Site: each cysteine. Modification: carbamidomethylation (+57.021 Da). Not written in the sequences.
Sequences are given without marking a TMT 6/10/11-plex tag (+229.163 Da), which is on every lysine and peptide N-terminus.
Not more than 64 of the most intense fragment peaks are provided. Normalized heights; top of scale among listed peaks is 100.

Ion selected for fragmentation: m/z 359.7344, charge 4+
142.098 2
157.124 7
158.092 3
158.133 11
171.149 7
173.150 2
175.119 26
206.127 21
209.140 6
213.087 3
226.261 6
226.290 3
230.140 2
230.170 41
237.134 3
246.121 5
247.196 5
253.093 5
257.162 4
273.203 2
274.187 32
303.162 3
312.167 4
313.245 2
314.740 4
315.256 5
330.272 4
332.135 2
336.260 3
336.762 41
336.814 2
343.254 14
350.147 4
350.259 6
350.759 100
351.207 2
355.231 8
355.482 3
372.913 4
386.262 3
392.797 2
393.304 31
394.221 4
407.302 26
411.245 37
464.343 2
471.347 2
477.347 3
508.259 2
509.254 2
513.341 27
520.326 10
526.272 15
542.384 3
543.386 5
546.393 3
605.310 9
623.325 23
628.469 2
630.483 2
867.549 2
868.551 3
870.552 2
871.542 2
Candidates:
1) LKIPDHVR 0.99
Chemical formula: C60[13C]8H116N16[15N]2O15
Theoretical neutral mass: 1434.9077 Da
Error: +0.6 ppm
Bonds covered: 7 of 7
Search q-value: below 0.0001
Protein match: Retinoblastoma-associated protein (RB1, P06400)
Residues: 64-71
Species: Homo sapiens
Observed mass: 1434.908 Da
Interpreted peaks:
158.092	y1-NH3
175.119	y1
206.127	y3^2+
209.140	internal HV-CO
213.087	internal PD
230.170	cleaved tag
237.134	internal HV
253.093	internal DH
257.162	y2-NH3
274.187	y2
303.162	y5-H2O^2+
312.167	y5^2+
315.256	a1
343.254	b1
350.147	internal PDH
350.759	b2^2+
355.231	precursor-H2O^4+
355.482	precursor-H2O^4+ isotope
394.221	y3-NH3
407.302	b3^2+
411.245	y3
471.347	internal KI
508.259	y4-H2O
513.341	b5^2+
526.272	y4
605.310	y5-H2O
623.325	y5

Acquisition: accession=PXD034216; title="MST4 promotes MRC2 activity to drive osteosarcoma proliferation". The sample originates from Homo sapiens. Recorded for this sample: strain: SaOS-2; material: osteosarcoma cells; tmt mix: MST4 overexpression and empty vector control, three replicates each. Proteins were digested with trypsin. Instrument and fragmentation method: Orbitrap Fusion, HCD.